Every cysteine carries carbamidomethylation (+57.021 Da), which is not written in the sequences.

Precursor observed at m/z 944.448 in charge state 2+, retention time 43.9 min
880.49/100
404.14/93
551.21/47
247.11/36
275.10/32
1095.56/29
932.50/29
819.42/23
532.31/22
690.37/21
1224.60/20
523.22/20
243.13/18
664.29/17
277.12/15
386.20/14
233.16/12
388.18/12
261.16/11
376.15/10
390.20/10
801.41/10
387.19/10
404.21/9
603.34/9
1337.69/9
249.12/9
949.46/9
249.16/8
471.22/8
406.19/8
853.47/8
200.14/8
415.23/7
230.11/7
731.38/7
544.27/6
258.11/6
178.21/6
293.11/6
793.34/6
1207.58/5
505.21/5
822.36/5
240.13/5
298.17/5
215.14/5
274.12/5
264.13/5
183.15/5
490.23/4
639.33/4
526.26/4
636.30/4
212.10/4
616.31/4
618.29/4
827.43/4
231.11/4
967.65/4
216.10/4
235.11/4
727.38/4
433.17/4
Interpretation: (-17.03)-QYEFLEYIESAKQEK [near certain]
Chemical formula: C87H126N18O29 | Theoretical neutral mass: 1886.8938 Da | Backbone bonds with an ion: 11 of 14 | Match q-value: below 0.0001 | Measured neutral mass: 1886.881 Da | Residues whose order the peaks leave open: Q1-Y2, Q13-K15
Matched peaks:
880.49/100 = unassigned
404.14/93 = b3
551.21/47 = b4
247.11/36 = a2
275.10/32 = b2
1095.56/29 = y9
932.50/29 = y8
819.42/23 = y7
532.31/22 = y4
690.37/21 = y6
1224.60/20 = y10
523.22/20 = a4
243.13/18 = internal-LE
664.29/17 = b5
277.12/15 = internal-EF
386.20/14 = y3-H2O
233.16/12 = internal-FL-CO
388.18/12 = internal-LEY-H2O
261.16/11 = internal-FL
376.15/10 = a3
390.20/10 = internal-EFL
801.41/10 = y7-H2O
387.19/10 = y3-NH3
404.21/9 = y3
603.34/9 = y5
1337.69/9 = y11
249.12/9 = internal-EF-CO
949.46/9 = unassigned
249.16/8 = unassigned
471.22/8 = unassigned
406.19/8 = internal-LEY
853.47/8 = unassigned
200.14/8 = internal-AK
415.23/7 = internal-SAKQ
230.11/7 = internal-QE-CO
731.38/7 = unassigned
544.27/6 = unassigned
258.11/6 = internal-QE
178.21/6 = unassigned
293.11/6 = internal-YE
793.34/6 = b6
1207.58/5 = y10-NH3
505.21/5 = unassigned
822.36/5 = unassigned
240.13/5 = unassigned
298.17/5 = unassigned
215.14/5 = internal-LE-CO
274.12/5 = unassigned
264.13/5 = unassigned
183.15/5 = unassigned
490.23/4 = unassigned
639.33/4 = unassigned
526.26/4 = unassigned
636.30/4 = a5
212.10/4 = unassigned
616.31/4 = unassigned
618.29/4 = unassigned
827.43/4 = unassigned
231.11/4 = unassigned
967.65/4 = unassigned
216.10/4 = unassigned
235.11/4 = unassigned
727.38/4 = unassigned
433.17/4 = unassigned

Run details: Sampled organism(s): Flavobacterium johnsoniae UW101. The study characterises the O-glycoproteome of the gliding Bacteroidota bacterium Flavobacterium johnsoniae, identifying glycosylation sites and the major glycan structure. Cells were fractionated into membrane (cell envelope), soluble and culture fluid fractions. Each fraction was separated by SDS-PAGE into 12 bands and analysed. Digestion was done with trypsin. What were the spectra measured on? Orbitrap Fusion Lumos.